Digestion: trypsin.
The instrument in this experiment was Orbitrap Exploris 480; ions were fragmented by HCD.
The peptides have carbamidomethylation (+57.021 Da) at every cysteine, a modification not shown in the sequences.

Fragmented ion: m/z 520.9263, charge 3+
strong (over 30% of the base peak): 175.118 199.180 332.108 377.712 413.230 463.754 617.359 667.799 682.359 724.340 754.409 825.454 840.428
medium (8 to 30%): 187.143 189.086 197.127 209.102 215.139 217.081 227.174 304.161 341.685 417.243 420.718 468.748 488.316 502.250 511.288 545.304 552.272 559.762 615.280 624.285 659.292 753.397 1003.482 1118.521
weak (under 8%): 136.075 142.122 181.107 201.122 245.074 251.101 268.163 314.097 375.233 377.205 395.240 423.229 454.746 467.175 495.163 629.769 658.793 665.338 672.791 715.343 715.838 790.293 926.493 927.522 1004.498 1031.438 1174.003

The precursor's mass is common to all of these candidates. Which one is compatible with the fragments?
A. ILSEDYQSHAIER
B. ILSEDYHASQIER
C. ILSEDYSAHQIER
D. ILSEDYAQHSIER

ILSEDYSAHQIER (C).

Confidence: very high, 99%
What each peak is: 667.799 y11 2+, 199.180 a2, 840.428 y7, 682.359 y5, 332.108 internal SED, 724.340 y12 2+, 175.118 y1, 559.762 y9 2+, 753.397 y6, 502.250 y8 2+, 227.174 b2, 545.304 y4, 1118.521 y9, 217.081 internal SE, 189.086 internal SE-CO, 1003.482 y8, 624.285 y10 2+, 615.280 y10-H2O 2+, 209.102 internal AH, 417.243 y3, 659.292 y11-NH3 2+, 420.718 y7 2+, 341.685 y5 2+, 304.161 y2, 658.793 y11-H2O 2+, 136.075 Y immonium, 201.122 internal LS, 251.101 internal YS, 377.205 y6 2+, 181.107 internal AH-CO, 715.343 y12-H2O 2+, 314.097 internal SED-H2O, 245.074 internal ED, 665.338 y5-NH3